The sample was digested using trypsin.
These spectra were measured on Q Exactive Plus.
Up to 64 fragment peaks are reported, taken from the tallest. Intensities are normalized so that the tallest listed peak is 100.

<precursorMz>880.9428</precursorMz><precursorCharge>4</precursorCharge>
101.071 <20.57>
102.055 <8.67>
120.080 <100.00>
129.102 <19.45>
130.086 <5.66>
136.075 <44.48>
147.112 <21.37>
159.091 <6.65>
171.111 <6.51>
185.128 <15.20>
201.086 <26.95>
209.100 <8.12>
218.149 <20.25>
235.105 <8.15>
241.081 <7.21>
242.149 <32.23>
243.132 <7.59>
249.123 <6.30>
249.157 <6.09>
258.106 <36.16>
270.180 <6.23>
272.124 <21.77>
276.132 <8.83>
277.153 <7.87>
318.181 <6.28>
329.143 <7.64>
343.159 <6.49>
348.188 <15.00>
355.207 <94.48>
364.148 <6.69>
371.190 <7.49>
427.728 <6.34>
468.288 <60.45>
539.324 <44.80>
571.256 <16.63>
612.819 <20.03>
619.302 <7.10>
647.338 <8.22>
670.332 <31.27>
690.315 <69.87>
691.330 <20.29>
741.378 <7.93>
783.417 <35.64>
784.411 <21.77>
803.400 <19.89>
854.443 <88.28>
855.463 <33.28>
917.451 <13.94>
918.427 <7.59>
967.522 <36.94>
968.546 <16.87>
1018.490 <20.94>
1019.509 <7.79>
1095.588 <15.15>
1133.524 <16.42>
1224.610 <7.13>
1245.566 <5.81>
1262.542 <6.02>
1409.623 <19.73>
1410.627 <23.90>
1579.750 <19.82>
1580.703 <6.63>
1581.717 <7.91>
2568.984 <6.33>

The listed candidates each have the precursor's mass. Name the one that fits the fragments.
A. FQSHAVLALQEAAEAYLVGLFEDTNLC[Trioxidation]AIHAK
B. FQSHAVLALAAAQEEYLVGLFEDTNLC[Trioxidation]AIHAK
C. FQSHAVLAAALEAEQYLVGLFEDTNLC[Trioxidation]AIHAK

A, FQSHAVLALQEAAEAYLVGLFEDTNLC[Trioxidation]AIHAK. b and y ions matched to peaks: 21 for A, 19 for B and 18 for C.

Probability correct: 90%
Marked peaks:
* 120.080 = immonium F
* 355.207 = y3
* 854.443 = b8
* 690.315 = y6
* 468.288 = y4
* 539.324 = y5
* 136.075 = immonium Y
* 967.522 = b9
* 258.106 = QE internal
* 783.417 = b7
* 242.149 = LQ internal
* 670.332 = b6
* 201.086 = EA internal
* 1410.627 = y12+i
* 272.124 = EAA internal
* 147.112 = y1
* 1018.490 = y9
* 101.071 = immonium Q
* 218.149 = y2
* 612.819 = b11²⁺
* 803.400 = y7
* 1579.750 = y14
* 1409.623 = y12
* 129.102 = y1-H2O
* 571.256 = b5
* 1133.524 = y10
* 185.128 = LA internal
* 1095.588 = b10
* 348.188 = AYL internal
* 917.451 = y8
* 276.132 = b2
* 102.055 = immonium E
* 235.105 = AY internal
* 209.100 = HA internal
* 277.153 = YL internal
* 329.143 = QEA internal
* 371.190 = LQE internal
* 1224.610 = b11
* 364.148 = EAY internal
* 171.111 = AV internal
* 343.159 = AAEA internal
* 427.728 = b8²⁺
* 318.181 = GLF internal
* 270.180 = LVG internal
* 249.157 = YL-CO internal
* 1262.542 = y11
* 130.086 = y1-NH3